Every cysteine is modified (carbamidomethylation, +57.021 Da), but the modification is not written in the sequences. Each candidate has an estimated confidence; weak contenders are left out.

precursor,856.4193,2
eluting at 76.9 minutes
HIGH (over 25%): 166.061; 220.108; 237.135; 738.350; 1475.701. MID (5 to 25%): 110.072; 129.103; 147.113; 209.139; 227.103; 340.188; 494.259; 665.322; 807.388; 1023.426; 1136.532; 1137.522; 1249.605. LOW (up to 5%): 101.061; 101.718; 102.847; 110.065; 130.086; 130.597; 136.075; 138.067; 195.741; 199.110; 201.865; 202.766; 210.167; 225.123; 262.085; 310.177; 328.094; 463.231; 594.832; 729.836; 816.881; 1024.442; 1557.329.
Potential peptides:
- VHPEIINEN(+0.98)GNPSYK - 0.90
- VHPEIIN(+0.98)ENGNPSYK - 0.10
Positional isomers that this scan does not fully resolve.
Formula: C75H114N20O26
Theoretical neutral mass: 1710.8213 Da
Matched intensity: 70%
Bond coverage: 8 of 14
Source protein: Thioredoxin domain-containing protein 12 (TXNDC12, O95881)
Neutral mass: 1710.824 Da
Order taken from the database: V1-H2, P3-E4, N7-N9, G10-N11, P12-S13
Peak labels, taking the likeliest candidate:
ion	m/z
y1	147.11
y2	310.18
y4	494.26
y6	665.32
y9	1023.43
y10	1136.53
y11	1249.61
y13	1475.70
y13++	738.35
b2	237.14
b4	463.23
y1-H2O	129.10
y1-NH3	130.09
y13-NH3++	729.84
a2	209.14
internal PE	227.10
internal PEI	340.19
immonium H	110.07
immonium Y	136.08

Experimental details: The origin of the sample is Homo sapiens. Sample details: method: Q Exactive, LC-MS/MS. Protein digestion was performed with trypsin. Fragmentation technique: HCD.